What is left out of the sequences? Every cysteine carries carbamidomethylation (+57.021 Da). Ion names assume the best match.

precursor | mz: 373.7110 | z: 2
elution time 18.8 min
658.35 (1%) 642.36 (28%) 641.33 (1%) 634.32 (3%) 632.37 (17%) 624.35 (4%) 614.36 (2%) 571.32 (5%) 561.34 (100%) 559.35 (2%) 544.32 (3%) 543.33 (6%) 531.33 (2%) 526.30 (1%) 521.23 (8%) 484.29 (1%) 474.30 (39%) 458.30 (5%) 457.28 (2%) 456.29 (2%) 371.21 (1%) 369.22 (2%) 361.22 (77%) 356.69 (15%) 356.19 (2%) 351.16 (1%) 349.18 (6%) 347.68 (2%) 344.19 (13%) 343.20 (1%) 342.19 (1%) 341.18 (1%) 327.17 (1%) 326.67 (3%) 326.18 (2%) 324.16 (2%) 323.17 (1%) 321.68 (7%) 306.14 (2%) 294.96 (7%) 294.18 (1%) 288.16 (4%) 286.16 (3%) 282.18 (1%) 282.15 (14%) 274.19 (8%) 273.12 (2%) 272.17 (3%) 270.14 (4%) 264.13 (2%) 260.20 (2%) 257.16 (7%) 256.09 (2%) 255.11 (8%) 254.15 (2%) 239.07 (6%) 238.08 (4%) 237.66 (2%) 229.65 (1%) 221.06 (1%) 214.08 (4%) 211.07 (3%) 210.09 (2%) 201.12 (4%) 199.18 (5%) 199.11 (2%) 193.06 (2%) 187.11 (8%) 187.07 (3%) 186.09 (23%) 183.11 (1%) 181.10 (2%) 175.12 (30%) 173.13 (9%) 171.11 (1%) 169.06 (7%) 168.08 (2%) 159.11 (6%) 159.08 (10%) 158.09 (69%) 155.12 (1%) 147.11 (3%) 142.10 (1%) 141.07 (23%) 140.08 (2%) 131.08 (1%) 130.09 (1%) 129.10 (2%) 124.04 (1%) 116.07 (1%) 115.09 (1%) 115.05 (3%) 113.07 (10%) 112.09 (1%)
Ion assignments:
175.12,y1
274.19,y2
361.22,y3
474.30,y4
237.66,y4 2+
561.34,y5
632.37,y6
186.09,b2
273.12,b3
257.16,y2-NH3
344.19,y3-NH3
456.29,y4-H2O
457.28,y4-NH3
543.33,y5-H2O
272.17,y5-H2O 2+
614.36,y6-H2O
168.08,b2-H2O
169.06,b2-NH3
255.11,b3-H2O
256.09,b3-NH3
158.09,a2
131.08,internal AS-CO
141.07,internal AS-H2O
159.08,internal AS
159.11,internal SV-CO
173.13,internal SI-CO
183.11,internal SI-H2O
187.11,internal SV
201.12,internal SI
270.14,internal SIS-H2O
288.16,internal SIS
112.09,imm R-NH3
Possible peptides:
  NASISVR (99%)
Modified residues: none; Elemental formula: C30H55N11O11; Calculated mass: 745.4083 Da; Precursor mass error: -1.1 ppm; Bonds covered: 6 of 6; Precursor neutral mass: 745.407 Da; Order not shown by the fragments: none

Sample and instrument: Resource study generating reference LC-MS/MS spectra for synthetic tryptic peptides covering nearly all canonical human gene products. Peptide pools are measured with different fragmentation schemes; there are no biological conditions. Experimental condition: run type: standard. MS/MS fragmentation: HCD. The sample consists of synthetic peptides.